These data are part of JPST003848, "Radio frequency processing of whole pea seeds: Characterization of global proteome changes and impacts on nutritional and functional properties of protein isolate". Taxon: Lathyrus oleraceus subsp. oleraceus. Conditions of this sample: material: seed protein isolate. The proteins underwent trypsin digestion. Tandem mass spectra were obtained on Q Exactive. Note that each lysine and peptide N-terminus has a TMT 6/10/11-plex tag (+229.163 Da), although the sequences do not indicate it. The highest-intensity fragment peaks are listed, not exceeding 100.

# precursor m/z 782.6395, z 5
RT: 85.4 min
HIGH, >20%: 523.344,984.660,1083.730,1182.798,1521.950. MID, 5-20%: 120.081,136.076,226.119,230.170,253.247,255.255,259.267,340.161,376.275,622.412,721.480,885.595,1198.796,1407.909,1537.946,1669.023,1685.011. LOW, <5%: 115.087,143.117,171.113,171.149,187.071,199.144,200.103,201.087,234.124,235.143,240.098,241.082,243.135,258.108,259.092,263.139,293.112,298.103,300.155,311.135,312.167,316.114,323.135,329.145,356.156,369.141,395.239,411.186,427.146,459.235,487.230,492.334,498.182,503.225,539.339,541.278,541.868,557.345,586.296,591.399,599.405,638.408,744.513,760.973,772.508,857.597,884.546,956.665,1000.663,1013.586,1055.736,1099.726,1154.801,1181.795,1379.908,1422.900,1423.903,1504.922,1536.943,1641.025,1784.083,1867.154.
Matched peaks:
| m/z | ion |
|---|---|
| 376.275 | y1 +K |
| 523.344 | y2 +F |
| 622.412 | y3 +V |
| 721.480 | y4 +V |
| 884.546 | y5 +Y |
| 1013.586 | y6 +E |
| 772.508 | b3 +KGQ |
| 885.595 | b4 +L |
| 984.660 | b5 +V |
| 1083.730 | b6 +V |
| 1182.798 | b7 +V |
| 1423.903 | b9 +P[+15.9949]Q |
| 1537.946 | b10 +N |
| 1685.011 | b11 +F |
| 1784.083 | b12 +V |
| 744.513 | a3 |
| 857.597 | a4 |
| 956.665 | a5 |
| 1055.736 | a6 |
| 1154.801 | a7 |
| 143.117 | internal VA-CO |
| 171.113 | internal VA |
| 171.149 | internal VV-CO |
| 187.071 | internal GE |
| 199.144 | internal VV |
| 200.103 | internal QA |
| 201.087 | internal AE |
| 235.143 | internal YV-CO |
| 240.098 | internal EQ-H2O |
| 241.082 | internal EE-H2O |
| 243.135 | internal LE |
| 258.108 | internal EQ |
| 259.092 | internal EE |
| 263.139 | internal YV |
| 293.112 | internal EY |
| 298.103 | internal GEE-H2O |
| 300.155 | internal VAE |
| 311.135 | internal AEQ-H2O |
| 316.114 | internal GEE |
| 329.145 | internal AEQ |
| 356.156 | internal P[+15.9949]QN |
| 503.225 | internal P[+15.9949]QNF |
| 120.081 | imm(F) |
| 136.076 | imm(Y) |
| 230.170 | tag ion |
Hits:
- KGQLVVVP[+15.9949]QNFVVAEQAGEEEGLEYVVFK - 0.65
- something unlisted - 0.35